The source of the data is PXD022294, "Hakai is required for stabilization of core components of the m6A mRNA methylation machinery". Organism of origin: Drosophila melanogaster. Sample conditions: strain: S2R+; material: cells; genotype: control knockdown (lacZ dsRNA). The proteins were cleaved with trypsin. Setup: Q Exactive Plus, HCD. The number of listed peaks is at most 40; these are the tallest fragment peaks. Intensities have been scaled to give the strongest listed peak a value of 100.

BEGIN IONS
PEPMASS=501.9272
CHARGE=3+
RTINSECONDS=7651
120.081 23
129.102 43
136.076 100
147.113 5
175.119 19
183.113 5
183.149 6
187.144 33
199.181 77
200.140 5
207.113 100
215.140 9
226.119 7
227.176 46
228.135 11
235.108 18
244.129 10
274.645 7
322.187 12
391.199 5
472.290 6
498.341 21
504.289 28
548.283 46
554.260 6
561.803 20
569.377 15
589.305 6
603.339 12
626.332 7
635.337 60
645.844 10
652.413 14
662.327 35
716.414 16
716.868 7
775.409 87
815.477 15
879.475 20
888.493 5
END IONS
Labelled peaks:
- y1 +R, 175.119
- y4 +PIL, 498.341
- y5 +A, 569.377
- y6 +M(+15.99), 716.414
- y7 +Y, 879.475
- y8 2+ +K, 504.289
- y9 2+ +D, 561.803
- y10 2+ +F, 635.337
- y11 2+ +Y, 716.868
- b2 +AY, 235.108
- y6-CH4SO, 652.413
- y7-CH4SO, 815.477
- y8-CH4SO 2+, 472.290
- y10-CH4SO 2+, 603.339
- y10-H2O 2+, 626.332
- a2, 207.113
- internal IL-CO, 199.181
- internal IL, 227.176
- internal DK, 244.129
- internal FDK, 391.199
- internal YFDK, 554.260
- imm(F), 120.081
- imm(Y), 136.076
Proposed peptides:
* AYFDKYM(+15.99)APILR, 99%
Molecular formula: C71H106N16O18S | Theoretical neutral mass: 1502.7592 Da | Precursor error: +0.4 ppm | Matched intensity: 66% | Measured neutral mass: 1502.760 Da | Residues the ladder does not order: P9-L11